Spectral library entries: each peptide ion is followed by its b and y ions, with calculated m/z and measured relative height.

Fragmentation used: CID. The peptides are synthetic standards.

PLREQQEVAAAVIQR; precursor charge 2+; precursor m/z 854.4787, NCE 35
303.178 5 y2
364.724 2 y7++
367.245 18 b3
416.262 14 y3
441.227 9 b7++
478.780 2 y9++
490.762 13 b8++
496.288 12 b4
515.330 14 y4
526.280 15 b9++
542.809 2 y10++
561.799 24 b10++
586.367 20 y5
597.317 25 b11++
606.838 2 y11++
624.346 10 b5
646.852 7 b12++
657.404 21 y6
671.360 4 y12++
703.394 2 b13++
728.441 42 y7
749.410 31 y13++
752.405 13 b6
767.423 4 b14++
805.952 8 y14++
827.510 76 y8
881.448 45 b7
956.552 28 y9
980.516 100 b8
1051.553 16 b9
1084.611 29 y10
1122.590 17 b10
1193.627 27 b11
1212.670 26 y11
1292.696 38 b12
1341.712 37 y12
1405.780 20 b13
1533.838 34 b14

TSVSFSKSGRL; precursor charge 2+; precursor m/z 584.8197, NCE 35
189.087 5 b2
288.155 5 b3
324.195 5 y6++
345.224 11 y3
369.195 7 b7++
375.187 15 b4
397.730 15 y7++
412.711 3 b8++
432.257 67 y4
441.222 77 b9++
490.780 100 y9++
519.272 44 b10++
522.256 5 b5
534.296 46 y10++
560.352 36 y5
609.288 3 b6
647.383 89 y6
737.383 5 b7
794.452 54 y7
824.415 8 b8
881.484 92 y8
980.552 15 y9

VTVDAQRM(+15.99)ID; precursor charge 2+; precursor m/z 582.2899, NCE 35
201.123 9 b2
247.129 7 y2
394.164 7 y3
415.219 17 b4
459.229 85 b8++
482.232 46 y8++
486.256 7 b5
515.771 100 b9++
532.756 9 y9++
550.265 43 y4
614.314 7 b6
678.324 20 y5
749.361 24 y6
770.416 11 b7
864.388 43 y7
917.451 35 b8
963.456 35 y8
1064.504 2 y9

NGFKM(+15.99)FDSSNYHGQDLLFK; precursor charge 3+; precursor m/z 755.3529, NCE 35
260.678 4 y4++
294.181 13 y2
319.140 13 b3
407.265 7 y3
479.261 27 y8++
520.349 36 y4
560.793 13 y9++
572.740 4 b10++
594.270 4 b5
617.814 7 y10++
635.376 9 y5
654.272 11 b11++
661.330 7 y11++
704.846 100 y12++
722.801 42 b12++
741.339 7 b6
762.360 2 y13++
763.435 7 y6
815.341 7 b14++
820.456 44 y7
835.894 20 y14++
856.366 33 b7
872.855 53 b15++
909.412 42 y15++
929.397 16 b16++
943.398 2 b8
957.515 36 y8
973.459 31 y16++
985.939 24 b17++
1030.430 2 b9
1046.994 4 y17++
1059.473 24 b18++
1075.504 4 y18++
1120.579 4 y9
1144.473 7 b10
1307.536 7 b11

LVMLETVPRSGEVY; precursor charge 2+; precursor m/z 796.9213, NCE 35
281.150 2 y2
344.200 3 b3
457.284 3 b4
554.246 1 y5
568.783 1 y10++
586.327 6 b5
656.850 11 b12++
687.375 10 b6
690.845 5 y12++
706.384 17 b13++
710.347 4 y6
740.379 2 y13++
786.443 11 b7
807.400 100 y7
906.468 14 y8
1007.516 18 y9
1039.597 4 b9
1126.629 2 b10
1136.558 11 y10
1183.650 1 b11
1249.642 5 y11
1312.693 7 b12
1380.683 2 y12

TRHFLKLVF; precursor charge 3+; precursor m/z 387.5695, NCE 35
129.582 3 b2++
166.086 52 y1
198.111 8 b3++
258.156 7 b2
265.155 4 y2
271.645 5 b4++
310.213 2 y5++
328.187 5 b5++
378.239 19 y3
392.235 6 b6++
395.215 19 b3
448.777 26 b7++
452.276 3 y7++
498.311 100 b8++
506.334 13 y4
542.283 8 b4
619.418 10 y5
655.367 14 b5
766.486 2 y6
783.462 3 b6

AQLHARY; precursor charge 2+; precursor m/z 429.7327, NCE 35
182.081 8 y1
200.103 65 b2
261.145 1 b5++
273.643 13 y4++
313.187 24 b3
330.185 62 y5++
338.182 13 y2
339.196 44 b6++
394.214 12 y6++
409.219 46 y3
450.246 14 b4
521.283 7 b5
546.278 97 y4
659.362 100 y5
677.384 4 b6

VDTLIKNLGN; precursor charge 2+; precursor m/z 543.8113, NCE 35
190.082 7 y2
215.103 13 b2
303.166 4 y3
316.150 14 b3
329.698 4 y6++
386.240 3 y7++
392.732 2 b7++
417.209 9 y4
429.234 22 b4
436.764 13 y8++
449.274 3 b8++
477.785 3 b9++
494.277 20 y9++
658.388 100 y6
670.413 5 b6
771.472 19 y7
784.456 6 b7
872.520 28 y8
897.540 28 b8
954.562 30 b9
987.547 4 y9

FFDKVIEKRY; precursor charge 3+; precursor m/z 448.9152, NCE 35
295.144 5 b2
338.182 2 y2
354.706 3 y5++
404.240 3 y6++
410.171 2 b3
466.277 7 y3
468.287 22 y7++
525.801 100 y8++
538.266 1 b4
582.332 1 b9++
595.320 9 y4
599.335 81 y9++
637.334 3 b5
708.404 7 y5
807.472 4 y6

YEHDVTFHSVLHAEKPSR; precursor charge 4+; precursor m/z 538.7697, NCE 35
293.113 6 b2
344.193 8 y6++
359.204 13 y3
412.722 5 y7++
420.898 15 y11+++
430.172 3 b3
469.264 5 y8++
469.921 5 y12+++
487.299 6 y4
489.233 10 b12+++
503.604 6 y13+++
512.913 4 b13+++
515.225 10 b8++
518.799 9 y9++
545.199 3 b4
555.927 3 b14+++
558.741 3 b9++
562.315 31 y10++
574.969 16 y15+++
598.625 8 b15+++
608.275 1 b10++
616.341 7 y5
620.655 100 y16+++
630.844 12 y11++
644.267 2 b5
659.987 3 b17+++
663.669 7 y17+++
664.817 5 b11++
687.378 8 y6
704.378 4 y12++
733.347 5 b12++
745.315 2 b6
754.902 5 y13++
768.865 1 b13++
804.436 4 y14++
824.437 3 y7
833.386 3 b14++
861.950 5 y15++
892.384 5 b7